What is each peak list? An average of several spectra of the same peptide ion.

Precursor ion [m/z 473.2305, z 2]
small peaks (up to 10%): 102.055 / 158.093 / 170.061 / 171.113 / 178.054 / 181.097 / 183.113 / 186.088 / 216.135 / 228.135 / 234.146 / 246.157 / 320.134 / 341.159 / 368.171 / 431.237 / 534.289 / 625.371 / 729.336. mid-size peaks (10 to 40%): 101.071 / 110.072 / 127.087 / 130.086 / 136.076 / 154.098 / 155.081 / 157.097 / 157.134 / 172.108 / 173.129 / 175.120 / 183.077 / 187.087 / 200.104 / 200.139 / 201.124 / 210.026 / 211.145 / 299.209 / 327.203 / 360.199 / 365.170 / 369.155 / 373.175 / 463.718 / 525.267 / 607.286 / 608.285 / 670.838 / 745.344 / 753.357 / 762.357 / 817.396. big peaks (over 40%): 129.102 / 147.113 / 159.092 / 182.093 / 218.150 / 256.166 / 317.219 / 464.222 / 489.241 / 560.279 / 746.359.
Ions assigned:
101.071	a1
102.055	Imm-E
158.093	y1-17
159.092	Imm-W
172.108	a2
175.120	y1
182.093	b2-18
183.077	b2-17
200.104	b2
246.157	y2
360.199	y3
365.170	y6-17^2+
368.171	b3-18
369.155	b3-17
464.222	precursor-18^2+
489.241	y4
560.279	y5
729.336	y6-17
746.359	y6
817.396	y7
Candidate sequences:
#1 QAWAENAR (almost certain)
Modifications: none
Order not fixed by the main ion series: none

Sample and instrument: Biological source: Escherichia coli. Precursors were fragmented using HCD.